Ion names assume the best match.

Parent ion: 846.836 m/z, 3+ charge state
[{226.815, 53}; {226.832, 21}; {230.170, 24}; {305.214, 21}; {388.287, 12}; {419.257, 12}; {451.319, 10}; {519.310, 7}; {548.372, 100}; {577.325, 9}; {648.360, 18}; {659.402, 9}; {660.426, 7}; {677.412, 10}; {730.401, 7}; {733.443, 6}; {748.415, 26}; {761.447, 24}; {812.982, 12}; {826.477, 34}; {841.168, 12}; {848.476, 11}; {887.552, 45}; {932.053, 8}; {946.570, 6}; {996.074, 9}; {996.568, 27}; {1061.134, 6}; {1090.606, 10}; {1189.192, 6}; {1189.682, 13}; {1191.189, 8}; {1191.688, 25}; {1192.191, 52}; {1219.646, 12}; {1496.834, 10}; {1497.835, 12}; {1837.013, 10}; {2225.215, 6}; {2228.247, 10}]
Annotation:
| m/z | ion |
|---|---|
| 305.214 | whole tag |
| 419.257 | b1+ |
| 451.319 | y1+ |
| 548.372 | y2+ |
| 577.325 | b3+ |
| 648.360 | b4+ |
| 659.402 | y3-H2O+ |
| 660.426 | y6++ |
| 677.412 | y3+ |
| 761.447 | b5+ |
| 826.477 | b10++ |
| 848.476 | b6+ |
| 887.552 | y5+ |
| 996.074 | b13++ |
| 1090.606 | b8+ |
| 1219.646 | b9+ |
Interpretation: [TMTpro]-NGTAISLEEK[TMTpro]PLEPK[TMTpro] (very strong)
Modified residues: a TMTpro tag on the N-terminus, a TMTpro tag on K10 and a TMTpro tag on K15 | Chemical formula: C95[13C]21H195N21[15N]6O34 | Monoisotopic mass: 2537.4886 Da | Intensity explained: 47% | Bond coverage: 11 of 14 | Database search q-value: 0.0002

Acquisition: For digestion, trypsin was used. The data come from Orbitrap Fusion Lumos.